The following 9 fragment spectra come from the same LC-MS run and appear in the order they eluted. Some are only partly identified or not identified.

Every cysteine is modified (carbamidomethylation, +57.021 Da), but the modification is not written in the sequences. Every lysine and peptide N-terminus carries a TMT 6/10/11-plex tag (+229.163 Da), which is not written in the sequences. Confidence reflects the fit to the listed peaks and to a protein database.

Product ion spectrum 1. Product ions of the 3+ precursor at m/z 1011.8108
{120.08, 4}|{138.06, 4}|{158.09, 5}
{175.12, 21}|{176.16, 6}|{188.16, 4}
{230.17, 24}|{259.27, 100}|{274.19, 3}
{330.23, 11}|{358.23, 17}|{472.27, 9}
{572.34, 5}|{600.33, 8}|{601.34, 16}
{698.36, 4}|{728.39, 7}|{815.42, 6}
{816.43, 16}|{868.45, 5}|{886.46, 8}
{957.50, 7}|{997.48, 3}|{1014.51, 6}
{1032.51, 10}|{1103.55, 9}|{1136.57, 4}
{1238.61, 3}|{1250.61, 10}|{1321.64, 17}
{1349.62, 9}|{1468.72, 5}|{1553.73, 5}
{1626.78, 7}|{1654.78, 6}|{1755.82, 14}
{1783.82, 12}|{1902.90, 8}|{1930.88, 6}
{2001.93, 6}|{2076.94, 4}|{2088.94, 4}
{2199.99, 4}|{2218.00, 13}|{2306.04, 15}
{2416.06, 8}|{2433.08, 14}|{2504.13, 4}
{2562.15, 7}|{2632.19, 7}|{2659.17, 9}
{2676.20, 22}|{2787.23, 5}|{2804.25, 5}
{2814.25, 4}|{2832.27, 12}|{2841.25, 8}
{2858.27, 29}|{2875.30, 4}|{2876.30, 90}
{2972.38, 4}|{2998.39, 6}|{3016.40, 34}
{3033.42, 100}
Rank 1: unknown

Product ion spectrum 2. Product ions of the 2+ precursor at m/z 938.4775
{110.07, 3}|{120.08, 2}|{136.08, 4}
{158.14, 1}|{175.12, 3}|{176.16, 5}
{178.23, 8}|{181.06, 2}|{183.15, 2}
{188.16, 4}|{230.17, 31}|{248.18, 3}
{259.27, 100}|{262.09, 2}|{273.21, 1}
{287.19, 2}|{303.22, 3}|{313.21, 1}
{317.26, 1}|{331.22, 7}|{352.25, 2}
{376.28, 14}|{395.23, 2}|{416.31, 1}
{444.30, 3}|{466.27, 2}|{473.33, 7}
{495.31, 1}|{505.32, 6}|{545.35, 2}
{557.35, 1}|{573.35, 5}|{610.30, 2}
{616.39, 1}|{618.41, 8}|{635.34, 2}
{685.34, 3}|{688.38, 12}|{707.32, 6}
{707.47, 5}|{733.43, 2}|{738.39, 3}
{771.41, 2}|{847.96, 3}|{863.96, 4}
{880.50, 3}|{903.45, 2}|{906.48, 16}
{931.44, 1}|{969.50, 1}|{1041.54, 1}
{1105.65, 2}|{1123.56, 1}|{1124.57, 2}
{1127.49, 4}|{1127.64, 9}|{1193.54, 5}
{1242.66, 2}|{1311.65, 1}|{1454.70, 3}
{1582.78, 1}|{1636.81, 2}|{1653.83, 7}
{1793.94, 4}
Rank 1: TLEDM[Oxidation]CFDIEK with an M+1 precursor [very likely, 90%]
Organism: Bacillus subtilis
Assigned peaks: 120.08 = immonium F | 230.17 = cleaved tag | 303.22 = a1 | 331.22 = b1 | 376.28 = y1 | 416.31 = a2 | 444.30 = b2 | 505.32 = y2 | 545.35 = a3 | 573.35 = b3 | 618.41 = y3 | 688.38 = b4 | 707.32 = y9-H2O^2 | 733.43 = y4 | 771.41 = b5-CH4SO | 880.50 = y5 | 931.44 = b6-CH4SO | 1193.54 = b8-CH4SO

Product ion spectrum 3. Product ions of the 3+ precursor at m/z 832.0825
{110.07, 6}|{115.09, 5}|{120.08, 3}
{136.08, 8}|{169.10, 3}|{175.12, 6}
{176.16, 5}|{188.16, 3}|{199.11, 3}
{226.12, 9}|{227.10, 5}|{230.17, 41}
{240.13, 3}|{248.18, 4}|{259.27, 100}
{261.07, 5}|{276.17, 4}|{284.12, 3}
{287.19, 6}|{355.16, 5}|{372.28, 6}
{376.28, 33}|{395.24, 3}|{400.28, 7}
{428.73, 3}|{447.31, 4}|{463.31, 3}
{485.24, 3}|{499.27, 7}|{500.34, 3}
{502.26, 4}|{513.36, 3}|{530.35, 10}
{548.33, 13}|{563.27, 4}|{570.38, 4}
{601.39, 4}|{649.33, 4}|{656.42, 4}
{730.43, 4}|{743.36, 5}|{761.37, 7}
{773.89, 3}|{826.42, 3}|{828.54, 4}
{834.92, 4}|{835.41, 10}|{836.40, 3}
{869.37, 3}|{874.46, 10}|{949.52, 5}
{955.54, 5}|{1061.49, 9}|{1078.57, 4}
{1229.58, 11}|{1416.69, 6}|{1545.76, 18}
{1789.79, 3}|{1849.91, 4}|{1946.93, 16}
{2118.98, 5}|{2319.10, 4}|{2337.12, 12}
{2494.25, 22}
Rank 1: GILGYSEEPLVSGDYNGNK with an aluminium ion in place of three protons (+23.958 Da) (unlocalised) [toss-up, 40%]
Assigned peaks: 136.08 = immonium Y | 230.17 = cleaved tag | 287.19 = b1 | 372.28 = a2 | 376.28 = y1 | 400.28 = b2 | 513.36 = b3 | 570.38 = b4 | 826.42 = precursor-NH3^3 | 949.52 = b7 | 1078.57 = b8 | 1416.69 = y11 | 2118.98 = b18 | 2494.25 = precursor

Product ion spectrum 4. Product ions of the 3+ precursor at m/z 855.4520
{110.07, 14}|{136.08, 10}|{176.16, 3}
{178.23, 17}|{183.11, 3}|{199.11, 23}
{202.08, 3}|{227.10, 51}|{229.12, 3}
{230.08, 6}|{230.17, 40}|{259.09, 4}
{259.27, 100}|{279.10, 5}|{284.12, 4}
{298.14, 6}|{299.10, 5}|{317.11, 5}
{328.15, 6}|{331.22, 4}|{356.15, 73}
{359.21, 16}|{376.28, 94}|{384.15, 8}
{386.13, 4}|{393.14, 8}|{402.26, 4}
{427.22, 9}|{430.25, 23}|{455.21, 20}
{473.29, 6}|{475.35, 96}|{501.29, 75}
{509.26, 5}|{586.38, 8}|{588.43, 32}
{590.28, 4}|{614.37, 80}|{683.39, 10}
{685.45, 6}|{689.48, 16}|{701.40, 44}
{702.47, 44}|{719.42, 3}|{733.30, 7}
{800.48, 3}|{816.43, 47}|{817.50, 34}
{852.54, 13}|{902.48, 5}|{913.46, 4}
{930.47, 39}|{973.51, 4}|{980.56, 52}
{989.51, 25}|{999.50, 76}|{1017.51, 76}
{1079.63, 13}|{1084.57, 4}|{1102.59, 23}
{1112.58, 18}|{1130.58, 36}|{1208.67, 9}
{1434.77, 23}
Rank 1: EAALSN[Deamidated]NSIPEEVYDNLVK [very likely, 95%]
Organism: Bacillus subtilis
Assigned peaks: 136.08 = immonium Y | 199.11 = internal PE-CO | 202.08 = internal NS | 227.10 = internal PE | 229.12 = internal EV | 230.08 = internal N[Deamidated]N | 230.17 = cleaved tag | 259.09 = internal EE | 279.10 = internal YD | 299.10 = internal SN[Deamidated]N-H2O | 317.11 = internal SN[Deamidated]N | 331.22 = a1 | 356.15 = internal PEE | 359.21 = b1 | 376.28 = y1 | 393.14 = internal YDN | 402.26 = a2 | 427.22 = internal SIPE | 430.25 = b2 | 455.21 = internal PEEV | 473.29 = a3 | 475.35 = y2 | 501.29 = b3 | 586.38 = a4 | 588.43 = y3 | 614.37 = b4 | 683.39 = b5-H2O | 685.45 = y4-NH3 | 701.40 = b5 | 702.47 = y4 | 733.30 = internal PEEVYD | 800.48 = y5-NH3 | 816.43 = b6 | 817.50 = y5 | 902.48 = a7 | 913.46 = b7-NH3 | 930.47 = b7 | 980.56 = y6 | 989.51 = a8 | 999.50 = b8-H2O | 1017.51 = b8 | 1079.63 = y7 | 1102.59 = a9 | 1112.58 = b9-H2O | 1130.58 = b9 | 1208.67 = y8 | 1434.77 = y10

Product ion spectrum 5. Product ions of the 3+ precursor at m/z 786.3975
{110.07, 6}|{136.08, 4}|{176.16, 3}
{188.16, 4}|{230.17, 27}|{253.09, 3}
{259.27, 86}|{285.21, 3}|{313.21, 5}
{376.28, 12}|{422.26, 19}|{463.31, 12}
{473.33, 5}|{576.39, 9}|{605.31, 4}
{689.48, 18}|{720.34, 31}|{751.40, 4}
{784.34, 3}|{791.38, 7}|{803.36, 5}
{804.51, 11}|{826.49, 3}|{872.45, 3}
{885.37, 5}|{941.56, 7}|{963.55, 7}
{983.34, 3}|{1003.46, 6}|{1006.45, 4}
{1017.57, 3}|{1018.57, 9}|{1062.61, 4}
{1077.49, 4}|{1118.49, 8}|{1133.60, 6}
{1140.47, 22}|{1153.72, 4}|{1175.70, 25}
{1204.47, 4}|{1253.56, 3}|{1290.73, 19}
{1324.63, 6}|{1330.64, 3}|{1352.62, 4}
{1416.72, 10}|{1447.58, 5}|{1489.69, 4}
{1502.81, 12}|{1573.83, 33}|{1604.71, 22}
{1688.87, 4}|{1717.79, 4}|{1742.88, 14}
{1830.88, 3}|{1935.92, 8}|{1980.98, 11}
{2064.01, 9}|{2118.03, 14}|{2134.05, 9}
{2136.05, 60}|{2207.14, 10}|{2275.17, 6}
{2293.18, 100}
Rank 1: M[Oxidation]YEDAPDDIVHDLLSK and a sodium ion in place of a proton (+21.982 Da), position not fixed by the fragments [very likely, 90%]
Organism: Bacillus subtilis
Assigned peaks: 110.07 = immonium H | 136.08 = immonium Y | 230.17 = cleaved tag | 376.28 = y1 | 463.31 = y2 | 576.39 = y3 | 605.31 = b3-CH4SO | 689.48 = y4 | 720.34 = b4-CH4SO | 784.34 = b4 | 791.38 = b5-CH4SO | 804.51 = y5 | 941.56 = y6 | 1003.46 = b7-CH4SO | 1140.47 = b8-CH4SO | 1153.72 = y8 | 1204.47 = b8 | 1253.56 = b9-CH4SO | 1290.73 = y9 | 1352.62 = b10-CH4SO | 1489.69 = b11-CH4SO | 1502.81 = y11 | 1604.71 = b12-CH4SO | 1688.87 = y13 | 1717.79 = b13-CH4SO | 1830.88 = b14-CH4SO | 1980.98 = y15

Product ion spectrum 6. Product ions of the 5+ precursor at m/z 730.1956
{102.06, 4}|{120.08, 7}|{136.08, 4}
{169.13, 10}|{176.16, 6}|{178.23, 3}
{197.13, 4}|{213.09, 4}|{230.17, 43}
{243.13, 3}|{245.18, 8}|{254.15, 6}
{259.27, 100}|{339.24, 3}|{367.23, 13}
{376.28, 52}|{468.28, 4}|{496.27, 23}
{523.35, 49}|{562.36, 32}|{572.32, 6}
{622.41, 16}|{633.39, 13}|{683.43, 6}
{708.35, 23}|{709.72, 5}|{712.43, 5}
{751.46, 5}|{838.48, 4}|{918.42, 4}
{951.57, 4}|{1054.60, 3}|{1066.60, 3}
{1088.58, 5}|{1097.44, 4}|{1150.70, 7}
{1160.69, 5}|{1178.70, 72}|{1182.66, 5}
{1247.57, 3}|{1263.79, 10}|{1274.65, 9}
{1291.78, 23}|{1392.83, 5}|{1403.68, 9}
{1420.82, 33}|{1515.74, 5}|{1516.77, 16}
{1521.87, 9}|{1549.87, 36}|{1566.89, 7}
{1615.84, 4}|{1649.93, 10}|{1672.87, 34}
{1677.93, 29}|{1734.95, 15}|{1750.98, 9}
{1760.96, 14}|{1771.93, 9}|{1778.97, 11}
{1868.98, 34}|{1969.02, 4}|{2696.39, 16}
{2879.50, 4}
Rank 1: HEPDLKIEEQTPVGVLEADDLSEVFK + a sodium ion in place of a proton (+21.982 Da) (site open) [very likely, 90%]
Organism: Bacillus subtilis
Assigned peaks: 102.06 = immonium E | 120.08 = immonium F | 169.13 = internal PV-CO | 197.13 = internal PV | 213.09 = internal PD | 230.17 = cleaved tag | 243.13 = internal IE | 254.15 = internal PVG | 339.24 = a1 | 367.23 = b1 | 376.28 = y1 | 468.28 = a2 | 496.27 = b2 | 523.35 = y2 | 622.41 = y3 | 683.43 = internal PDLK | 708.35 = b4 | 751.46 = y4 | 838.48 = y5 | 951.57 = y6 | 1088.58 = y7 | 1150.70 = a6 | 1160.69 = b6-H2O | 1178.70 = b6 | 1263.79 = a7 | 1274.65 = y9 | 1291.78 = b7 | 1392.83 = a8 | 1403.68 = y10 | 1420.82 = b8 | 1516.77 = y11 | 1521.87 = a9 | 1549.87 = b9 | 1615.84 = y12 | 1649.93 = a10 | 1672.87 = y13 | 1677.93 = b10 | 1750.98 = a11 | 1760.96 = b11-H2O | 1771.93 = y14 | 1778.97 = b11 | 1868.98 = y15 | 2696.39 = b20 | 2879.50 = b22-NH3

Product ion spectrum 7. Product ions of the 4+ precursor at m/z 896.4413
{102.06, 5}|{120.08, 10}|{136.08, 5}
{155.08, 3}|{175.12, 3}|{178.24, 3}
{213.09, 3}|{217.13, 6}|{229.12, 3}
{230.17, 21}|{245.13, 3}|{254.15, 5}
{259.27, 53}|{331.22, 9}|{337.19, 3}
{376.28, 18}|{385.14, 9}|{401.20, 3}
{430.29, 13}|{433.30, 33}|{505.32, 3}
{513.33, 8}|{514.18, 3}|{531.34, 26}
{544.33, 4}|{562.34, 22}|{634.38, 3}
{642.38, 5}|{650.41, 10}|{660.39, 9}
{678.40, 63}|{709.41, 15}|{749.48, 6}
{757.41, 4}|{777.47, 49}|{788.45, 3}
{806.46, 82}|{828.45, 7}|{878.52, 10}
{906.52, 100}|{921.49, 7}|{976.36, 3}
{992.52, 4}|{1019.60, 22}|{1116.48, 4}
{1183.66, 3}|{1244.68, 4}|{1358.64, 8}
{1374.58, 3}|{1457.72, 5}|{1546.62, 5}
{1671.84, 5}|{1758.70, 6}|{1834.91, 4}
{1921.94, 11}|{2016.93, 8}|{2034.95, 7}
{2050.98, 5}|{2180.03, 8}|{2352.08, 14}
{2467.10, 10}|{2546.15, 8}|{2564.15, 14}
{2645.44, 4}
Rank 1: TVTFVELPDGDEESYTIVGSAEADPFEGK plus a sodium ion in place of a proton (+21.982 Da), site not determined [very likely, 90%]
Organism: Bacillus subtilis
Assigned peaks: 102.06 = immonium E | 120.08 = immonium F | 136.08 = immonium Y | 213.09 = internal PD | 217.13 = internal PF-CO | 229.12 = internal VE | 230.17 = cleaved tag | 245.13 = internal PF | 331.22 = b1 | 376.28 = y1 | 385.14 = internal PDGD | 430.29 = b2 | 433.30 = y2 | 513.33 = b3-H2O | 514.18 = internal PDGDE | 531.34 = b3 | 544.33 = y3-H2O | 562.34 = y3 | 650.41 = a4 | 660.39 = b4-H2O | 678.40 = b4 | 709.41 = y4 | 749.48 = a5 | 777.47 = b5 | 788.45 = y5-H2O | 806.46 = y5 | 878.52 = a6 | 906.52 = b6 | 921.49 = y6 | 992.52 = y7 | 1019.60 = b7 | 1358.64 = y11 | 1457.72 = y12 | 1671.84 = y14 | 1834.91 = y15 | 1921.94 = y16 | 2050.98 = y17 | 2180.03 = y18 | 2352.08 = y20 | 2467.10 = y21 | 2546.15 = y22-H2O | 2564.15 = y22

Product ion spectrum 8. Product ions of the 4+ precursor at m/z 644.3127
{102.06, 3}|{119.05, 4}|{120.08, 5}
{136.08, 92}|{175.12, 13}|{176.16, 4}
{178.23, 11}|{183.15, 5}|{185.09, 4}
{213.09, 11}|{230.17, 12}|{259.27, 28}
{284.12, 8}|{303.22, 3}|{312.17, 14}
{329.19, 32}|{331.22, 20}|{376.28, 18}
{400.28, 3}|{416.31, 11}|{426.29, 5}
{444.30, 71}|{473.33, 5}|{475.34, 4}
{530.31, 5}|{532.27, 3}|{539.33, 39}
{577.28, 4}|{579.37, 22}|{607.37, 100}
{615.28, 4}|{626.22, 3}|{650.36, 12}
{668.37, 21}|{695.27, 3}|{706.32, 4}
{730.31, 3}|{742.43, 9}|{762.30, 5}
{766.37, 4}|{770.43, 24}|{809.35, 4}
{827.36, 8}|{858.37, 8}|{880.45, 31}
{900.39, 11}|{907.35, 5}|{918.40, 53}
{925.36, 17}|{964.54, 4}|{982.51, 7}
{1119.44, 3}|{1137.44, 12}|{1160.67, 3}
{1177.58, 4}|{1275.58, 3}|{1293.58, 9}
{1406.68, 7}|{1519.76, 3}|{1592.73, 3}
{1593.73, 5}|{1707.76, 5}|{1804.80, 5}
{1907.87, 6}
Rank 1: TLYYPDAIDFLDPDEPIPGR with a calcium ion in place of two protons (+37.947 Da); the site is not settled [very likely, 90%]
Organism: Bacillus subtilis
Assigned peaks: 102.06 = immonium E | 120.08 = immonium F | 136.08 = immonium Y | 175.12 = y1 | 185.09 = internal PD-CO | 213.09 = internal PD | 230.17 = cleaved tag | 284.12 = internal PDA | 303.22 = a1 | 312.17 = y3-NH3 | 329.19 = y3 | 331.22 = b1 | 416.31 = a2 | 426.29 = b2-H2O | 444.30 = b2 | 539.33 = y5 | 579.37 = a3 | 607.37 = b3 | 650.36 = y6-H2O | 668.37 = y6 | 742.43 = a4 | 766.37 = y7-NH3 | 770.43 = b4 | 880.45 = y8 | 982.51 = b6 | 1275.58 = y11-H2O | 1293.58 = y11 | 1592.73 = y14 | 1593.73 = y14+i | 1707.76 = y15 | 1804.80 = y16

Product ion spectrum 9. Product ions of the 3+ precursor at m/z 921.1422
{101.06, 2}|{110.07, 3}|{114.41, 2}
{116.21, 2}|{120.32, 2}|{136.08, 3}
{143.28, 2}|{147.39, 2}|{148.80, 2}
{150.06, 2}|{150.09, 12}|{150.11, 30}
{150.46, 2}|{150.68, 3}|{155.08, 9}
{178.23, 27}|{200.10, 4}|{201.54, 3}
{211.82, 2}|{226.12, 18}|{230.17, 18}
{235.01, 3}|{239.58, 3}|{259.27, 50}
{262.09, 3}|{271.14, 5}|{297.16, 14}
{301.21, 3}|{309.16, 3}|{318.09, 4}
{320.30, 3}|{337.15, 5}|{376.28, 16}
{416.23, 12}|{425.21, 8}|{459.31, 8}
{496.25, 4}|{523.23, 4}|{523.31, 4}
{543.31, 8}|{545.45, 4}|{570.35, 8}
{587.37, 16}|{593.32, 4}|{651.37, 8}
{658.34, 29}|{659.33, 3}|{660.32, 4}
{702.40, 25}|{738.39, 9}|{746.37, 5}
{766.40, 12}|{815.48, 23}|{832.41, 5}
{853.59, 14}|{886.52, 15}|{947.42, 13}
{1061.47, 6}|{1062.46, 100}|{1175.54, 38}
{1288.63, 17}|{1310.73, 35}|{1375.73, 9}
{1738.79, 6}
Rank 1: ANQN[Deamidated]SSN[Deamidated]DLLVPGAAQAIDQM[Oxidation]K [likely, 65%] or AN[Deamidated]QNSSN[Deamidated]DLLVPGAAQAIDQM[Oxidation]K [long shot, 30%]
Organism: Bacillus subtilis
Assigned peaks (first sequence): 200.10 = internal GAA | 226.12 = internal PGA | 230.17 = cleaved tag | 271.14 = internal AAQ | 297.16 = internal PGAA | 301.21 = b1 | 318.09 = internal SN[Deamidated]D | 376.28 = y1 | 425.21 = internal PGAAQ | 459.31 = y2-CH4SO | 496.25 = internal PGAAQA | 523.31 = y2 | 543.31 = b3 | 587.37 = y3-CH4SO | 651.37 = y3 | 658.34 = b4 | 702.40 = y4-CH4SO | 766.40 = y4 | 815.48 = y5-CH4SO | 832.41 = b6 | 886.52 = y6-CH4SO | 947.42 = b7 | 1062.46 = b8 | 1175.54 = b9 | 1288.63 = b10 | 1310.73 = y11-CH4SO

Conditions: The biological material was derived from Bacillus subtilis PY79. The study asks how metabolic differentiation during sporulation, which depends on the mdfA (yjbA) gene, affects the proteome of mature Bacillus subtilis spores. Wild-type and mdfA deletion spores were labelled with two TMT10plex tags (129C and 130N), combined, and split into eight high-pH reversed-phase fractions. Sample details: strain: PY79; material: mature spores; extract: high pH reversed-phase peptide fraction; fraction: 2. Proteins were subjected to digestion with trypsin. The experiment used Orbitrap Fusion as its mass spectrometer.